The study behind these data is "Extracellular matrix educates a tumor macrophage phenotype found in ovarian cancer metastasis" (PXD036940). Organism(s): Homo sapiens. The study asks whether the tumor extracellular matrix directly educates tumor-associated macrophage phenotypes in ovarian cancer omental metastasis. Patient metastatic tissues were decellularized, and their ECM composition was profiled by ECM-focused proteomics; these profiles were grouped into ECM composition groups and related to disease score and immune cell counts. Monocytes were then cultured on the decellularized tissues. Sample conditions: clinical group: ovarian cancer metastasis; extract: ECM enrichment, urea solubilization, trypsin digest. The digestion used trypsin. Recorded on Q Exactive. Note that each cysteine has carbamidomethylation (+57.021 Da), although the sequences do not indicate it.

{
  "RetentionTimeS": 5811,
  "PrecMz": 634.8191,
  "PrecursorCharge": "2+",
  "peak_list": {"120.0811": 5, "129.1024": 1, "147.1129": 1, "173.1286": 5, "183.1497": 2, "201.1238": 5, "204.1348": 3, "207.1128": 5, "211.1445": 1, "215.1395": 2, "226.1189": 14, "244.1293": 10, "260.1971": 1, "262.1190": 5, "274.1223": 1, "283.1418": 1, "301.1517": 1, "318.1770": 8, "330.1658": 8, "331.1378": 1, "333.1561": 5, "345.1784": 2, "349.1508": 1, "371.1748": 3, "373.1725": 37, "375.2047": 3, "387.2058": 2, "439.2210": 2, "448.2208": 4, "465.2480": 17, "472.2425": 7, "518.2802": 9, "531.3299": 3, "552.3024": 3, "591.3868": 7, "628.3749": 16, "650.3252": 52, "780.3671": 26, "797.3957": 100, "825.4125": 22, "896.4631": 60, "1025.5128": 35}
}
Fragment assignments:
797.3957  y7
896.4631  y8
650.3252  y6
373.1725  b3
1025.5128  y9
780.3671  y7-NH3
465.2480  y4
226.1189  b2-H2O
244.1293  b2
318.1770  y3
472.2425  b4
333.1561  int FGQ
120.0811  F immonium
262.1190  int FN
448.2208  y4-NH3
204.1348  y2
345.1784  a3
129.1024  y1-H2O
147.1129  y1
301.1517  y3-NH3
Putative peptide: [+43.0058]-SIEVFGQFNGK
Assignment confidence: 90%
Mods: carbamylation on the N-terminus | Elemental formula: C57H85N15O18 | Source protein: Complement component C9 (C9, P02748) | Measured neutral mass: 1267.624 Da